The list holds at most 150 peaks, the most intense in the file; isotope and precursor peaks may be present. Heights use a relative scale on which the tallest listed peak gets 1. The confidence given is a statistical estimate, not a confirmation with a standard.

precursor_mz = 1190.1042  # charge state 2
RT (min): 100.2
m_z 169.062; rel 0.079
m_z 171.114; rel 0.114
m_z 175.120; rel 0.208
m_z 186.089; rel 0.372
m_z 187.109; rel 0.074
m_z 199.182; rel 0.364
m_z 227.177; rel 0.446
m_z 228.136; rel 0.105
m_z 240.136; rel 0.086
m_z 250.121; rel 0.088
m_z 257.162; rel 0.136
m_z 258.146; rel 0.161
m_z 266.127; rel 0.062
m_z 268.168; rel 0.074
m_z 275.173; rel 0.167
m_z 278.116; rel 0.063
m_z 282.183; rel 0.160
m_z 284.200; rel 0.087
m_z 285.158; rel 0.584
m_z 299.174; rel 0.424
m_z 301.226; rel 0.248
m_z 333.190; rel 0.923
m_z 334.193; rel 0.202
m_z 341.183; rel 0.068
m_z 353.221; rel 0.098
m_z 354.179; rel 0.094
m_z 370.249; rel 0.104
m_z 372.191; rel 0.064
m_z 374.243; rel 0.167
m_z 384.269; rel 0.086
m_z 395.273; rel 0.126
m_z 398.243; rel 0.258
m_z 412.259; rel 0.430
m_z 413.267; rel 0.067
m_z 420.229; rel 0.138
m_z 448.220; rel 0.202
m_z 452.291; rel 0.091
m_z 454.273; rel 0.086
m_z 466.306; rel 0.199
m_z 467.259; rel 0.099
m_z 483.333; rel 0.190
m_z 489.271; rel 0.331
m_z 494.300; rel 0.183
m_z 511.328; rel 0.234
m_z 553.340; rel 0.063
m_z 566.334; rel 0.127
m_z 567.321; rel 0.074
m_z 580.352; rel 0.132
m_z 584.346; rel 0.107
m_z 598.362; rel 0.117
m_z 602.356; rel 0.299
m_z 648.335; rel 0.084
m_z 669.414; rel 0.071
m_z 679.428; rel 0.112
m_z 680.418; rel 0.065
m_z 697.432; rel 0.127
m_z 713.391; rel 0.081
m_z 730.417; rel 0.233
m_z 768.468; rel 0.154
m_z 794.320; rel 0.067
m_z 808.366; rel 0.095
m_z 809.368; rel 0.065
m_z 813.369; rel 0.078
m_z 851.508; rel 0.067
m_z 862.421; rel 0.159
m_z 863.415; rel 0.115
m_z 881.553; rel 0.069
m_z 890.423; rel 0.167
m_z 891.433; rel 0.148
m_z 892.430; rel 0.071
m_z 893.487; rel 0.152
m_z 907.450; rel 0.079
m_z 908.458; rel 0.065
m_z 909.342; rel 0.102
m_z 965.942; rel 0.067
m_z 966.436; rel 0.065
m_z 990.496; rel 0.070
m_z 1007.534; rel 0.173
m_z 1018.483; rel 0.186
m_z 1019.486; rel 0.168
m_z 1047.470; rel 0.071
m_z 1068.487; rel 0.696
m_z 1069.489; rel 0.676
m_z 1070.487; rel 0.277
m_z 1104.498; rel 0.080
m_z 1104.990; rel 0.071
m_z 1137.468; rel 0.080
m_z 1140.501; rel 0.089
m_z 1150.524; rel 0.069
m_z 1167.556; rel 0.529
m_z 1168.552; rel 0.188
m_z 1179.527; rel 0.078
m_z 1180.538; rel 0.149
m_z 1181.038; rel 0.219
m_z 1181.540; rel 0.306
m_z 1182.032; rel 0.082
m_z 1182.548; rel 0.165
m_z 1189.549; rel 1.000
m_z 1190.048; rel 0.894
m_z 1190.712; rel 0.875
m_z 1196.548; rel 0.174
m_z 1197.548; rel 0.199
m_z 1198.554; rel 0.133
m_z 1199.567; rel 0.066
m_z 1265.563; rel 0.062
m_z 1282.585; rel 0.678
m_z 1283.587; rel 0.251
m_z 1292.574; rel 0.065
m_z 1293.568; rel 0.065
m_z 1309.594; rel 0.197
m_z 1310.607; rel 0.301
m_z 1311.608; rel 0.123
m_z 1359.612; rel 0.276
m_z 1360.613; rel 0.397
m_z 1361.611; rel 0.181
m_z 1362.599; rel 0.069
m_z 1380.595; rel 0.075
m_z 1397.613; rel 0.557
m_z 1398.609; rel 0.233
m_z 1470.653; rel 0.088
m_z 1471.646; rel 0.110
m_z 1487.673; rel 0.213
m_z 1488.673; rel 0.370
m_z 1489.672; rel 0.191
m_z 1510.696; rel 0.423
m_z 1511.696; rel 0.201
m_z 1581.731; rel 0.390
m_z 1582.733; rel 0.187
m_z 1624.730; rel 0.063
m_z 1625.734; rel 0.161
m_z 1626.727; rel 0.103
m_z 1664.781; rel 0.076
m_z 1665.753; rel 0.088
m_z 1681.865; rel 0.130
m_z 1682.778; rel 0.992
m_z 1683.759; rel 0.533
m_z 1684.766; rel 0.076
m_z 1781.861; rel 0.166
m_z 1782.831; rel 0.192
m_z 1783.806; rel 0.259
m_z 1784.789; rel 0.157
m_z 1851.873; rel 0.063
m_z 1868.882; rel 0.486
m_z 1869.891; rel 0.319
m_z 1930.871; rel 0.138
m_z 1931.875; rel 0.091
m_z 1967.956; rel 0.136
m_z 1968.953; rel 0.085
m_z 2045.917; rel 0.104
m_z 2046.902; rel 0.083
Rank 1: LLGQVSVTALDN(+0.98)C(+57.02)NYQLDVQK (0.99)
Modified residues: deamidation on N12 and carbamidomethylation on C13 | Molecular formula: C102H167N27O36S | Calculated mass: 2378.1788 Da | Error: +6.3 ppm | Measured neutral mass: 2378.194 Da | Stretches of unproven order: C13-N14, Q20-K21
Ions assigned: 275.173 is y2; 374.243 is y3; 489.271 is y4; 602.356 is y5; 730.417 is y6; 893.487 is y7; 1167.556 is y9; 1282.585 is y10; 1397.613 is y11; 1510.696 is y12; 1581.731 is y13; 1682.778 is y14; 1781.861 is y15; 1868.882 is y16; 1967.956 is y17; 227.177 is b2; 284.200 is b3; 412.259 is b4; 511.328 is b5; 598.362 is b6; 697.432 is b7; 257.162 is y2-H2O; 258.146 is y2-NH3; 584.346 is y5-H2O; 713.391 is y6-NH3; 990.496 is y8-NH3; 1150.524 is y9-NH3; 1265.563 is y10-NH3; 1380.595 is y11-NH3; 1664.781 is y14-H2O; 1665.753 is y14-NH3; 1851.873 is y16-NH3; 494.300 is b5-NH3; 580.352 is b6-H2O; 851.508 is b9-H2O; 199.182 is a2; 483.333 is a5; 171.114 is int LG; 186.089 is int GQ; 187.109 is int VS; 228.136 is int QV; 250.121 is int NY-CO; 278.116 is int NY; 285.158 is int GQV; 299.174 is int LGQ; 372.191 is int GQVS; 398.243 is int LGQV; 1168.552 is y9 iso1; 1283.587 is y10 iso1; 1398.609 is y11 iso1; 1511.696 is y12 iso1; 1582.733 is y13 iso1; 1869.891 is y16 iso1; 1968.953 is y17 iso1

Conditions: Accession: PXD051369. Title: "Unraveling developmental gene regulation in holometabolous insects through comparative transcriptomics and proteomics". The biological material was derived from Bombyx mori. Conditions of this sample: material: whole animal; time: egg, freshly laid (white); stage: egg. Cleaved with trypsin. Instrument: Orbitrap Exploris 480; fragmentation: HCD.